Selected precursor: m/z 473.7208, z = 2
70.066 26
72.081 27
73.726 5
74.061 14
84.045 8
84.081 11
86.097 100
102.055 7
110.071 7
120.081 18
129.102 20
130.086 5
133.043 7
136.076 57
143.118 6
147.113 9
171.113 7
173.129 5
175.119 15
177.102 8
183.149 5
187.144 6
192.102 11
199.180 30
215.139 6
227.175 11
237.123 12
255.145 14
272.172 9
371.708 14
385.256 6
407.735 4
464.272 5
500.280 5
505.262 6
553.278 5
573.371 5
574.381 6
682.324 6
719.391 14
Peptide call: YTEFC(+57.02)VK (confidence 80%); alternatively something unlisted (confidence 20%)
Peak labels: 136.076 is Imm-Y, 72.081 is Imm-V, 129.102 is y1-H2O, 120.081 is Imm-F, 74.061 is Imm-T, 237.123 is a2, 84.081 is Imm-K-NH3, 147.113 is y1, 84.045 is Imm-E-H2O, 133.043 is Imm-C(cam), 102.055 is Imm-E, 682.324 is y5, 130.086 is y1-NH3, 553.278 is y4

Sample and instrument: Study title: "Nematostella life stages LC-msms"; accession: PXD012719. Sample species: Nematostella vectensis. Cleaved with trypsin. Instrument = Q Exactive; fragmentation = HCD.